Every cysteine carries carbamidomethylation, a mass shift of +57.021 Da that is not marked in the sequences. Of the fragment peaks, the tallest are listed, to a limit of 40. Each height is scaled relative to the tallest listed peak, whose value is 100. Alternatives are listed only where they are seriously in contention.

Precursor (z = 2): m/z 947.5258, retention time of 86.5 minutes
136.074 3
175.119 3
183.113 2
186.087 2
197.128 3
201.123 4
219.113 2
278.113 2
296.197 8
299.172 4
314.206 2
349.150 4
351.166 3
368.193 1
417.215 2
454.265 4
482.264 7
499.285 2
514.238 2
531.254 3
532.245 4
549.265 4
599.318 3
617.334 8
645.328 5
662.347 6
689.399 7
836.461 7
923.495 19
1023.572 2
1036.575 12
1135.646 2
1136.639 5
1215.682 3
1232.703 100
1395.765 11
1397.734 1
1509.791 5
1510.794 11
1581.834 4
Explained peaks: 175.119 is y1 +R; 689.399 is y7; 836.461 is y8 +F; 923.495 is y9 +S; 1036.575 is y10 +I; 1135.646 is y11 +V; 1232.703 is y12 +P; 1395.765 is y13 +Y; 1509.791 is y14 +N; 201.123 is b2 +LS; 314.206 is b3 +L; 499.285 is b5 +AN; 662.347 is b6 +Y; 1215.682 is y12-NH3; 183.113 is b2-H2O; 296.197 is b3-H2O; 482.264 is b5-NH3; 645.328 is b6-NH3; 186.087 is internal AN; 197.128 is internal PV; 278.113 is internal NY; 299.172 is internal LAN; 349.150 is internal ANY; 136.074 is imm Y
Possible identities:
1. LSLANYPVISFGTGSLVR: near certain, 99%
Modified residues: none; Precursor error: +0.6 ppm; Explained intensity: 79%; Bond coverage: 11 of 17; Taxon: Sordaria macrospora; Observed mass: 1893.037 Da; Stretches of unproven order: L1-S2, G12-V17

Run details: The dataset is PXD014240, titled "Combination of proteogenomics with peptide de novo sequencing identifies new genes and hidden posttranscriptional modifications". Sample source (organism): Sordaria macrospora. Conditions of this sample: strain: R19027 (wild type); genotype: wild type; genome: PRJNA391581; material: mycelium; time: 7 days; medium: BMM liquid medium; method: trypsin digestion, pH 8. Digestion protease: trypsin.